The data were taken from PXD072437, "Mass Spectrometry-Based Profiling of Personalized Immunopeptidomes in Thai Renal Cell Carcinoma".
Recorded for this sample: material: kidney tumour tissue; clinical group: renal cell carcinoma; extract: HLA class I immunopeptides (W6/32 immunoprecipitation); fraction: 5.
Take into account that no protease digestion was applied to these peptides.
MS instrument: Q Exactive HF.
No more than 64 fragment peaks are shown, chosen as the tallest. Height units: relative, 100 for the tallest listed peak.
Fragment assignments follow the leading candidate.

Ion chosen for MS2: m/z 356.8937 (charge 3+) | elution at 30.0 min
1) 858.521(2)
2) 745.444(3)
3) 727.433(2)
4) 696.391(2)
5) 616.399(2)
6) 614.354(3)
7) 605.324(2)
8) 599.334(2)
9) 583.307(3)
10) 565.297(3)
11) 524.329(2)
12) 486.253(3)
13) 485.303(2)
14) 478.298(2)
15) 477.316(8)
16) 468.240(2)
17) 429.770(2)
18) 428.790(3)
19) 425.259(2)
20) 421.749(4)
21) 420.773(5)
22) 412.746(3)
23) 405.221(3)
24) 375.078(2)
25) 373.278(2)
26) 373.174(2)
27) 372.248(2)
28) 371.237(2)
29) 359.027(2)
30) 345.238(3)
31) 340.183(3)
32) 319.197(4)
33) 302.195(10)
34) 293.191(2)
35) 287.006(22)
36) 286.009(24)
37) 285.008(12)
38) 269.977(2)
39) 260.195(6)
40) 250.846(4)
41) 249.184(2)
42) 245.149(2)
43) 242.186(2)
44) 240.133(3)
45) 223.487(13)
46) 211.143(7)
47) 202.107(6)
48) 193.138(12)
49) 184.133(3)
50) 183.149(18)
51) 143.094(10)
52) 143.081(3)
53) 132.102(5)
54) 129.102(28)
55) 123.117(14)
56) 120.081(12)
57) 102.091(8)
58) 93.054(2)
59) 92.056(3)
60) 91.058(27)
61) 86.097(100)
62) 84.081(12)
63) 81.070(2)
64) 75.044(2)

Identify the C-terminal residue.
Leucine or isoleucine, written L/I.

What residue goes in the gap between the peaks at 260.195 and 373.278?
Gap 113.083: leucine or isoleucine (L/I), residue mass 113.084.

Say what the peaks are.
84.081 (imm. K-NH3) | 86.097 (imm. L/I) | 132.102 (y1) | 183.149 (a2) | 211.143 (b2) | 242.186 (y2-H2O) | 260.195 (y2) | 319.197 (y8+++) | 340.183 (b6-NH3++) | 373.278 (y3) | 429.770 (y7++) | 478.298 (y8++) | 486.253 (int. LEKD) | 583.307 (int. PLEKD) | 616.399 (y5) | 696.391 (b6) | 727.433 (y6-H2O) | 745.444 (y6) | 858.521 (y7)

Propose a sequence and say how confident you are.
LPLEKDLKI (0.99)